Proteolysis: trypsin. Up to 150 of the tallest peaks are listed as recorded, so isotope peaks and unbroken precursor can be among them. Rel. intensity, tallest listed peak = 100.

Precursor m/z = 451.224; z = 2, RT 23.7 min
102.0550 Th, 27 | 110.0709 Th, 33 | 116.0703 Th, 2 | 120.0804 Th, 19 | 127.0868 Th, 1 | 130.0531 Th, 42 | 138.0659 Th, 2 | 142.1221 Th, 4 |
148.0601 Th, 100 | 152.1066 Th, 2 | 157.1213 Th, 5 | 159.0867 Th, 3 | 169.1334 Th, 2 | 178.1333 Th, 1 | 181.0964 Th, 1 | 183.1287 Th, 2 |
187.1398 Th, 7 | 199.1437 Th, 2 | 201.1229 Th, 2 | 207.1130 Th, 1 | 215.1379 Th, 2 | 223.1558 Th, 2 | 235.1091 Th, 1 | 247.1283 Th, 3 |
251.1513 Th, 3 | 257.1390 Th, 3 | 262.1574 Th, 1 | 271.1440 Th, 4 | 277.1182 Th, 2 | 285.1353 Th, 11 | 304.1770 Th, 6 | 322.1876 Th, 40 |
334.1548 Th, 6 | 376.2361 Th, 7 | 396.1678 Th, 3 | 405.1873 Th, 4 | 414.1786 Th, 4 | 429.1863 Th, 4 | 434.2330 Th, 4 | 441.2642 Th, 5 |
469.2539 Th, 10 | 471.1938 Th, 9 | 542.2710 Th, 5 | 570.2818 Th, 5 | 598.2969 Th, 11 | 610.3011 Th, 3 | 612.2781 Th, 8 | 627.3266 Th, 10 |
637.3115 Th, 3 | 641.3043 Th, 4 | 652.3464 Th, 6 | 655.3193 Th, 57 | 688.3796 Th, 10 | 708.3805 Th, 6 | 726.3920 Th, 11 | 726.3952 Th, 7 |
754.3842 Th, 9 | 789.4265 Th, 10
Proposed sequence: ALHFEGVE
Probability correct: 95%
Could also be: none in contention
Mods: none
Theoretical neutral mass: 900.4341 Da
Matched intensity: 67%
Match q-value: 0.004
Order not shown by the fragments: A1-H3
Fragment annotation: y1 (148.0601) | b6 (655.3193) | b3 (322.1876) | imm. H (110.0709) | imm. E (102.0550) | imm. F (120.0804) | int. HF (285.1353) | a7 (726.3920) | b5 (598.2969) | a6 (627.3266) | b4 (469.2539) | b7 (754.3842) | int. HFEG (471.1938) | b3-H2O (304.1770) | int. HFE (414.1786) | int. HF-CO (257.1390) | int. HFE-H2O (396.1678) | int. LH (251.1513) | b6-H2O (637.3115) | y2 (247.1283) | int. FE (277.1182) | int. LH-CO (223.1558)